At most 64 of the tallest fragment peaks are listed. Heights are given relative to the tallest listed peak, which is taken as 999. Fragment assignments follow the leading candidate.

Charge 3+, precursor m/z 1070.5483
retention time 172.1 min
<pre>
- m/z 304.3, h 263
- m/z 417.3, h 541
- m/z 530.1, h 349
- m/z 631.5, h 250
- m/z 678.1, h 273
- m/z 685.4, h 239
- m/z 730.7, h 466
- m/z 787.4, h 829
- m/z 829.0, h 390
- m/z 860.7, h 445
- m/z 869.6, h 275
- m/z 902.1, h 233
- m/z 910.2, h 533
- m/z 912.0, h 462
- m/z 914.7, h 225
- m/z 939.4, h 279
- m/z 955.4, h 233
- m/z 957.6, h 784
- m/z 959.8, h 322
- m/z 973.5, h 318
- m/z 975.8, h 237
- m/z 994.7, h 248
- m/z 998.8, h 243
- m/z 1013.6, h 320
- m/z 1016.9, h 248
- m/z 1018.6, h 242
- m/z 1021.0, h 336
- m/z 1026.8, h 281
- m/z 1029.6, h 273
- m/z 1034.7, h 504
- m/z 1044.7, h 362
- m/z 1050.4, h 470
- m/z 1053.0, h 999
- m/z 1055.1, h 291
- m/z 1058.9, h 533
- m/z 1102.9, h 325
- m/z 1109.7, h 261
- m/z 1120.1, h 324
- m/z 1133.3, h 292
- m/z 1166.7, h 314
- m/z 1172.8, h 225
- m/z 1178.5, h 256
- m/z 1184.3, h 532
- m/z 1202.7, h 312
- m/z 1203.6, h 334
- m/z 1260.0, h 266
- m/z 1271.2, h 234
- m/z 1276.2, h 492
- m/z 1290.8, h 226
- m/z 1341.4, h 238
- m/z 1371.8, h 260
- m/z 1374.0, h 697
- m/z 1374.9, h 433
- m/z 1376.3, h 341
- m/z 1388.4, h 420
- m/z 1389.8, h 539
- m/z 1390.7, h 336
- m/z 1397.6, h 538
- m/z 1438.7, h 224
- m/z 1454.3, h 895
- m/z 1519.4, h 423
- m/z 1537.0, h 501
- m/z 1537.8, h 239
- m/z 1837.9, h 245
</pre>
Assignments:
304.3: y2 +ER
417.3: y3 +L
530.1: y4 +L
730.7: y6 +SL
787.4: y7 +G
957.6: y9 +GL
1044.7: y10 +S
1202.7: y12 +TG
1374.0: y15 +GGG
1016.9: y21²⁺
973.5: b9
1290.8: b12 +GFL
1389.8: b13 +V
1537.0: b14 +F
869.6: b16²⁺ +NS
975.8: b19²⁺ +VGG
1055.1: b21²⁺ +GT
1397.6: b29²⁺
1026.8: y10-H2O
902.1: y19-H2O²⁺
955.4: b9-H2O
1371.8: b13-H2O
860.7: b16-H2O²⁺
910.2: b17-H2O²⁺
1388.4: b29-H2O²⁺
1260.0: y13 or y26-NH3²⁺
1374.9: y15 iso1
1390.7: b13 iso1
1537.8: b14 iso1
Suggested sequence: LADNC[Carbamidomethyl]TGLQGFLVFNSVGGGTGSGLGSLLLER (0.90)
Mods: carbamidomethylation on C5
Formula: C139H225N39O46S
Calculated monoisotopic mass: 3208.6187 Da
From protein: Tubulin alpha chain (PAPYR_3322, A0ABQ8UMB2)
Observed mass: 3208.623 Da
Stretches of unproven order: L1-Q9, G10-F11, N15-S16, G24-L25, S27-L28, E31-R32

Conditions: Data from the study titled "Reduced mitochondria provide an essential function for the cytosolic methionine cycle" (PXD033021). Organism: Paratrimastix pyriformis. Conditions of this sample: material: cells; tmt channels: differential centrifugation subcellular fractions (LOPIT). Proteins were digested with trypsin. The mass spectrometer used was Orbitrap Fusion, with CID as the fragmentation method. MS2 resolution: low (0.5 m/z tolerance).